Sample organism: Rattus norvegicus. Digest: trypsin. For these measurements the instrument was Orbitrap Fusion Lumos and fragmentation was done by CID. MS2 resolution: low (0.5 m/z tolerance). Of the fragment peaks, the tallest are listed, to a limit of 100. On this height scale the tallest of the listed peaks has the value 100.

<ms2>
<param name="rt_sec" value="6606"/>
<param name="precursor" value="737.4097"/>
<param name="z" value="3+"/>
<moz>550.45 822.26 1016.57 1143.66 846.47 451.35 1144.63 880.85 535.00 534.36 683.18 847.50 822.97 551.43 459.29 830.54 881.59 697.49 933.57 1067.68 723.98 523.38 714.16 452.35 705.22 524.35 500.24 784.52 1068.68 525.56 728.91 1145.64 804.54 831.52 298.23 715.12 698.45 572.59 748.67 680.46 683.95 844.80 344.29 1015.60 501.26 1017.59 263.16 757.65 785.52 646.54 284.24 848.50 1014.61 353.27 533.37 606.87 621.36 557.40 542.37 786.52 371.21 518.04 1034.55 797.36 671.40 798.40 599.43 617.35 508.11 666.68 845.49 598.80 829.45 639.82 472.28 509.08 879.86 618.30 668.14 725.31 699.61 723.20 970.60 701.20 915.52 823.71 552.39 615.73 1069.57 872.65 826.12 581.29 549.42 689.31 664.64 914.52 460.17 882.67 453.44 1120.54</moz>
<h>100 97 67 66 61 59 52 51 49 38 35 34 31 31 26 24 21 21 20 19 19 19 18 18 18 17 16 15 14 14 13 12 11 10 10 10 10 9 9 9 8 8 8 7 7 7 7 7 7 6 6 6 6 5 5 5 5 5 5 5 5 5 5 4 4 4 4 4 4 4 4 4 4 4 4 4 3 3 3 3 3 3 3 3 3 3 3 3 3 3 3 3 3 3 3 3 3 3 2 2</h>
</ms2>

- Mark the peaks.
  451.35 [y_1] | 523.38 [b_2] | 533.37 [y_2-NH3] | 534.36 [y_6²⁺] | 550.45 [y_2] | 551.43 [y_2 iso1] | 572.59 [b_8²⁺] | 680.46 [y_3-NH3] | 683.18 [y_9²⁺] | 697.49 [y_3] | 698.45 [y_3 iso1] | 714.16 [b_10²⁺] | 748.67 [b_11-H2O²⁺] | 784.52 [y_4] | 785.52 [y_4 iso1] | 822.26 [b_12-H2O²⁺] | 844.80 [y_12²⁺] | 846.47 [b_5] | 847.50 [b_5 iso1] | 880.85 [b_13²⁺] | 970.60 [y_5] | 1014.61 [b_7] | 1067.68 [y_6] | 1068.68 [y_6 iso1] | 1143.66 [b_8] | 1144.63 [b_8 iso1]

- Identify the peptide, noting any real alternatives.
  (+304.21)-FAPPEPAEPWSFVK(+304.21), confident, 99%

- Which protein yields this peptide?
  Carboxylesterase 1C (Ces1c, P10959), residues 65 to 78 (shared; other genes: 2).

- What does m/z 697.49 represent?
  That's y_3 at m/z 697.49, in other words the last 3 residues (FVK), charge 1+.